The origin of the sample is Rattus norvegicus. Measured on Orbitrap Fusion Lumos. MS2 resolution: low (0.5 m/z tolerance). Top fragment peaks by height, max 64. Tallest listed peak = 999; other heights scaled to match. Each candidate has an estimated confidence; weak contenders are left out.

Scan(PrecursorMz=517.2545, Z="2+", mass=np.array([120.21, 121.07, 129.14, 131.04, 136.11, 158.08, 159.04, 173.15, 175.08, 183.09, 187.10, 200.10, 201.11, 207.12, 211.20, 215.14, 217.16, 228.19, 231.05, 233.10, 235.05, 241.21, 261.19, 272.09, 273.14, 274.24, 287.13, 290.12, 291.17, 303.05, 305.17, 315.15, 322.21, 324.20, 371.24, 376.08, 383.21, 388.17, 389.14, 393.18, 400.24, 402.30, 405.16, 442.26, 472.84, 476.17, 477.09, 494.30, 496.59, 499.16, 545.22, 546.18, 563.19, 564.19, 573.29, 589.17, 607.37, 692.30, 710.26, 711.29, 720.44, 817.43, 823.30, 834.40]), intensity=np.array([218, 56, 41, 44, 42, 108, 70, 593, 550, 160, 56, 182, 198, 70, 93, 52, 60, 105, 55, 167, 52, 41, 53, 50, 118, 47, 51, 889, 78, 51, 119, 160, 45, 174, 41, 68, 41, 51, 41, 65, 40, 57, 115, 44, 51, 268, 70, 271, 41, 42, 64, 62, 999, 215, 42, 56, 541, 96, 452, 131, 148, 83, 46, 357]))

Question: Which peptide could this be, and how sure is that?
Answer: [Ammonia-loss]-QVLFSADDR, probability 99%

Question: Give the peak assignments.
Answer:
m/z 120.21: immonium F
m/z 158.08: y1-NH3+
m/z 175.08: y1+
m/z 183.09: a2+
m/z 211.20: b2+
m/z 272.09: y2-H2O+
m/z 273.14: y2-NH3+ or y5-H2O++
m/z 290.12: y2+
m/z 324.20: b3+
m/z 388.17: y3-NH3+
m/z 405.16: y3+
m/z 476.17: y4+
m/z 477.09: y4+ M+1
m/z 545.22: y5-H2O+
m/z 563.19: y5+
m/z 564.19: y5+ M+1
m/z 692.30: y6-H2O+
m/z 710.26: y6+
m/z 711.29: y6+ M+1
m/z 823.30: y7+